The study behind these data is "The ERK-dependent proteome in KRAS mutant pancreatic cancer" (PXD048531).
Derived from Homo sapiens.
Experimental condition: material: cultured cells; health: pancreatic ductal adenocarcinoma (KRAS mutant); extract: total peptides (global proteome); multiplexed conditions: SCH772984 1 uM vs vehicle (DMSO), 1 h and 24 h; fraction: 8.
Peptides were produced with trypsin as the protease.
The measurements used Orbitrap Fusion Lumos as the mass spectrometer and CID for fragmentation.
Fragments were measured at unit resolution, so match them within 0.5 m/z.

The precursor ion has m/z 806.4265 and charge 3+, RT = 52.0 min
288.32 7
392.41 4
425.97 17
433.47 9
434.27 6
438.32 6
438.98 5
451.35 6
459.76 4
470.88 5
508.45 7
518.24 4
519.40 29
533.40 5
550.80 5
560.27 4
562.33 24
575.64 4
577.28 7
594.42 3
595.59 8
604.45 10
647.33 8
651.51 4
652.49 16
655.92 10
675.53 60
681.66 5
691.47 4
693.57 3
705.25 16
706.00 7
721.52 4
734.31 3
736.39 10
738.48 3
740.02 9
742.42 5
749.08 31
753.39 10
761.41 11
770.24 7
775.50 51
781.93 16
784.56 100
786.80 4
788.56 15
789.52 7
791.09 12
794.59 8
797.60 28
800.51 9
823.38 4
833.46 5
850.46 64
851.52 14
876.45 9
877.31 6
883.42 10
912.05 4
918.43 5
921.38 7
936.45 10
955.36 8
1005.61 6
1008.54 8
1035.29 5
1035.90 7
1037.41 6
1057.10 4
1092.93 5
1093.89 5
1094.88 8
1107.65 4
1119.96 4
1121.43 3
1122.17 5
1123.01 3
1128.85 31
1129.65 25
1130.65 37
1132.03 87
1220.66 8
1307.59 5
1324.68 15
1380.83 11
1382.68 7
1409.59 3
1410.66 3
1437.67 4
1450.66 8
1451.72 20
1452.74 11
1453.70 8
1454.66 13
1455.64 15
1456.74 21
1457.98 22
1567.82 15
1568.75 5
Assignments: y6++ (425.97) | y1-H2O (433.47) | y1 (451.35) | y2 (508.45) | b7++ (519.40) | y3 (595.59) | y4 (652.49) | b9++ (655.92) | b10++ (705.25) | b4-NH3 (721.52) | y5-NH3 (736.39) | b4 (738.48) | b11++ (749.08) | y5 (753.39) | b12-H2O++ (775.50) | b12++ (784.56) | prec-H2O+++ (800.51) | y6 (850.46) | y6 isotope (851.52) | b14++ (883.42) | b15++ (912.05) | y15++ (918.43) | b16++ (955.36) | y8 (1008.54) | b7 (1037.41) | y9 (1107.65) | y11 (1380.83) | b10 (1409.59) | b10 isotope (1410.66) | b12 (1567.82) | b12 isotope (1568.75)
Assignment: [TMTpro]-GGYRPSDLC[Carbamidomethyl]VSAPTGSGK[TMTpro], very strong
Modified residues: a TMTpro tag on the N-terminus, carbamidomethylation on C9 and a TMTpro tag on K18
Elemental formula: C91[13C]14H171N25[15N]4O33S
Cleavages seen: 12 of 17
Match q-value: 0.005
Source protein: ATP-dependent RNA helicase DDX51 (DDX51, Q8N8A6)
Residues: 245-262
Precursor neutral mass: 2416.258 Da